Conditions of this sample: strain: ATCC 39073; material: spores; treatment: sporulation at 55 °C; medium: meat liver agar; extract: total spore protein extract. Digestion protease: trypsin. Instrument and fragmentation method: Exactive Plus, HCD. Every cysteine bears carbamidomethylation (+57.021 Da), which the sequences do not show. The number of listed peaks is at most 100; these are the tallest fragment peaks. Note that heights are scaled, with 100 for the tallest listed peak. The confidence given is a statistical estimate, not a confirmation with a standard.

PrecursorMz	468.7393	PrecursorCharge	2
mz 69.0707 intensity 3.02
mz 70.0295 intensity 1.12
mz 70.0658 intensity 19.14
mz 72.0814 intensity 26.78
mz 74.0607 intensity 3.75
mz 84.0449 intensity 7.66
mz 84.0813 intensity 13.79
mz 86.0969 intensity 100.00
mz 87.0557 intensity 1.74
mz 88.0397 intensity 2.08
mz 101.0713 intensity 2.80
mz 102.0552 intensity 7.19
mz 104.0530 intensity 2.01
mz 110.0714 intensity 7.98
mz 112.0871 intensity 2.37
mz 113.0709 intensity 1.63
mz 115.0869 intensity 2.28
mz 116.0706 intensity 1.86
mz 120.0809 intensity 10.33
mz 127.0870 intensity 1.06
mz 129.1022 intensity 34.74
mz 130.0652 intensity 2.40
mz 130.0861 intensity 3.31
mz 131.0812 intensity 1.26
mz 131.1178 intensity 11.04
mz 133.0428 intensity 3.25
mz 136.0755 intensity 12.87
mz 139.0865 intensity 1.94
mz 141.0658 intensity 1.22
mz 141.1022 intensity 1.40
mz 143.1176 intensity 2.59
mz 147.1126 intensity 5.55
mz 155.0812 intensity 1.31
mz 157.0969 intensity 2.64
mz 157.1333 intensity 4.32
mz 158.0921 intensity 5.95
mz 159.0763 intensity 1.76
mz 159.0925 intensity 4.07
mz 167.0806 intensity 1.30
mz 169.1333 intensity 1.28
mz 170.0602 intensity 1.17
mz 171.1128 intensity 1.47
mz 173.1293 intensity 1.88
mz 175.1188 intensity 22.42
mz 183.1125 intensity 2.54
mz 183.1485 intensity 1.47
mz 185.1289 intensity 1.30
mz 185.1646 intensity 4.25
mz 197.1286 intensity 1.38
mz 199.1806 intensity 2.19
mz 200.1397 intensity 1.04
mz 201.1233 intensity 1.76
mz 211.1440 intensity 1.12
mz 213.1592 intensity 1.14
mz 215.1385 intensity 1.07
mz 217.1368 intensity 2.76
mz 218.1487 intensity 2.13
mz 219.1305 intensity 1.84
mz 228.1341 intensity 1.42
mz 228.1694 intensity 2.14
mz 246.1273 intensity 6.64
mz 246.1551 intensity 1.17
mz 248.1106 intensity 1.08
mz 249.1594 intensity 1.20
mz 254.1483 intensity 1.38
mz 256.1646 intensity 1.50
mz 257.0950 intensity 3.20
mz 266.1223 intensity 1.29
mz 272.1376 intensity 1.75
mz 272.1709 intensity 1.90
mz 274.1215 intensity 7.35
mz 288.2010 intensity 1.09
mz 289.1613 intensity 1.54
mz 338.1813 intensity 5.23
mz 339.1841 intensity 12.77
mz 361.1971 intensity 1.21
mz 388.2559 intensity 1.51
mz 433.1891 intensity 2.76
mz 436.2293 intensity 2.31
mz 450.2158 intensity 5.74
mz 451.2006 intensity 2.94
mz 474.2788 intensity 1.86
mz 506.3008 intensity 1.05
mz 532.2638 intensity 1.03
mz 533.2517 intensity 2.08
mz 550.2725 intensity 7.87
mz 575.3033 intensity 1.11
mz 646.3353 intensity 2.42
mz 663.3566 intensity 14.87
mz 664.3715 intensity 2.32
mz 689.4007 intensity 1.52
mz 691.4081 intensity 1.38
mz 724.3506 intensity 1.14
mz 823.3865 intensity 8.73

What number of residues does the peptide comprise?
7 residues in total.

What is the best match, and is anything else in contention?
- ICLNFNR | high, 99%

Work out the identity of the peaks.
86.0969 imm(L/I), 87.0557 imm(N), 112.0871 imm(R-NH3), 120.0809 imm(F), 133.0428 imm(C(cam)), 158.0921 y1-NH3, 175.1188 y1, 246.1273 a2, 272.1376 y2-NH3, 274.1215 b2, 289.1613 y2, 436.2293 y3, 532.2638 y4-H2O, 550.2725 y4, 646.3353 y5-NH3, 663.3566 y5, 823.3865 y6